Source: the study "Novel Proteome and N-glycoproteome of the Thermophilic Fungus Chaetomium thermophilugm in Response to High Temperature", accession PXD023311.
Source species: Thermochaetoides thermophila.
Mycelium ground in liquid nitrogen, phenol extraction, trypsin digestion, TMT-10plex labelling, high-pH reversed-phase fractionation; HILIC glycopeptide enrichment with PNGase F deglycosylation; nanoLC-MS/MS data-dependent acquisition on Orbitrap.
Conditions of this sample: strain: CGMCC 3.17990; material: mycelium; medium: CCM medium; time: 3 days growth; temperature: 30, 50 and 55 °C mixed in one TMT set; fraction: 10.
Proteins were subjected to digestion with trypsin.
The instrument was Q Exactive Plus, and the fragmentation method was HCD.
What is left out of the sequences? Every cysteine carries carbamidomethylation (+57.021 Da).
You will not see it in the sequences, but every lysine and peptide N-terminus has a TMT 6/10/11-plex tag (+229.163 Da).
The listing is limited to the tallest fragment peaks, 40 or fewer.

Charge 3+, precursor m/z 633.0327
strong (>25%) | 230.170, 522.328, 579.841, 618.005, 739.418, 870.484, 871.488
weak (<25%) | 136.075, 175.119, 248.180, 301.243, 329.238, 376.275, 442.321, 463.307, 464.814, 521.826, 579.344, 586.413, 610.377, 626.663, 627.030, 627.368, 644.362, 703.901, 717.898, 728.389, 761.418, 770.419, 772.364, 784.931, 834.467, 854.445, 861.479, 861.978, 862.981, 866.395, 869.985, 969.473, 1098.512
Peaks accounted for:
mz,ion
376.275,y1
463.307,y2
610.377,y3
739.418,y4
854.445,y5
969.473,y6
1098.512,y7
728.389,y8++
784.931,y9++
329.238,b1
442.321,b2
464.814,b4++
522.328,b5++
579.841,b6++
644.362,b7++
717.898,b8++
761.418,b9++
301.243,a1
627.030,precursor-H2O+++
230.170,cleaved tag
627.368,precursor-H2O+++ M+1
Leading candidate: VLKEDDEFSK, secure
Matched intensity: 51%
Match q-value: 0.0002
Taxon: Chaetomium thermophilum
Precursor neutral mass: 1896.076 Da